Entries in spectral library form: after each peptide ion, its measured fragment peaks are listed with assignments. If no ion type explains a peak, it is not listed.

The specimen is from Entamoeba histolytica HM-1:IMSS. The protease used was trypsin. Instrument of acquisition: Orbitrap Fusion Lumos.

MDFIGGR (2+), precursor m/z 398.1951
86.096 83 L/I immonium
104.053 45 M immonium
120.081 100 F immonium
158.092 6 y1-17
175.119 13 y1
219.080 12 a2
247.075 24 b2
272.136 8 y3-17
289.162 35 y3
394.143 4 b3
402.246 23 y4
549.314 43 y5
664.341 44 y6
Confidence: 99%

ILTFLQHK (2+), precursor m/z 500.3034
110.071 27 H immonium
120.081 43 F immonium
129.102 34 y1-18
130.086 15 y1-17
147.113 29 y1
187.144 14 int. LT-28
197.129 7 int. LT-18
199.181 100 a2
215.139 14 int. LT
221.129 14 int. TF-28
227.175 33 b2
233.165 15 int. FL-28
242.150 7 int. LQ
249.123 10 int. TF
261.159 5 int. FL
266.161 19 y2-18
284.172 41 y2
362.207 7 int. LTF
387.219 12 y6^2
394.220 9 y3-18
412.230 9 y3
434.757 6 y7-18^2
443.762 7 y7^2
525.314 23 y4
672.382 29 y5
755.419 11 y6-18
773.429 96 y6
868.506 6 y7-18
886.514 20 y7
Confidence: 99%